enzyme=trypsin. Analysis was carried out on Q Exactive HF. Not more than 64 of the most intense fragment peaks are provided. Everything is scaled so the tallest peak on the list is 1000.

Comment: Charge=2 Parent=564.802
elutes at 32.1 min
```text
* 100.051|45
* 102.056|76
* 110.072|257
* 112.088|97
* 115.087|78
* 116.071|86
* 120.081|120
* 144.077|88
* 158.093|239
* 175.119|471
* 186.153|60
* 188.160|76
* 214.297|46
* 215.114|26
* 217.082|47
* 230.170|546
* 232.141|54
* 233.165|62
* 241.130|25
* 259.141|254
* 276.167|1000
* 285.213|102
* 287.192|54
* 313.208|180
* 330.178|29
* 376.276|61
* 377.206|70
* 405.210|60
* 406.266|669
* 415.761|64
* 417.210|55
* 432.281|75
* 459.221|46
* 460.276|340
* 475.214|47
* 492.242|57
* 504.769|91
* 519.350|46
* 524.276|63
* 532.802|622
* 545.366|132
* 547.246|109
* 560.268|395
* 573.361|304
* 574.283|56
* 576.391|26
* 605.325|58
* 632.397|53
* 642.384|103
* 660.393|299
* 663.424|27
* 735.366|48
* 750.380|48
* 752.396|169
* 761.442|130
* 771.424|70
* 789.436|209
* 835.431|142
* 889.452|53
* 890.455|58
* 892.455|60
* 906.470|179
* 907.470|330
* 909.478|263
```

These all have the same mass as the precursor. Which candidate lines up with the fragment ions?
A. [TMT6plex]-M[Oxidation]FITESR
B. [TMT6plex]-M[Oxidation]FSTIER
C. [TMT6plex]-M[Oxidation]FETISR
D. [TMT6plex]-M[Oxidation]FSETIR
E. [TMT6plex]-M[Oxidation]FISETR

(E)
b and y ions matched in the spectrum: 6 for A, 5 for B, 5 for C, 5 for D and 8 for E.

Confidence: almost certain
Explained peaks:
mz,ion
102.056,immonium E
112.088,immonium R-NH3
120.081,immonium F
158.093,y1-NH3
175.119,y1
230.170,whole tag
259.141,y2-NH3
276.167,y2
377.206,b1
405.210,y3
460.276,b2-CH4SO
475.214,y4-NH3
492.242,y4
524.276,b2
532.802,precursor-CH4SO²⁺
573.361,b3-CH4SO
605.325,y5
660.393,b4-CH4SO
735.366,y6-NH3
752.396,y6
789.436,b5-CH4SO
835.431,b5-H2O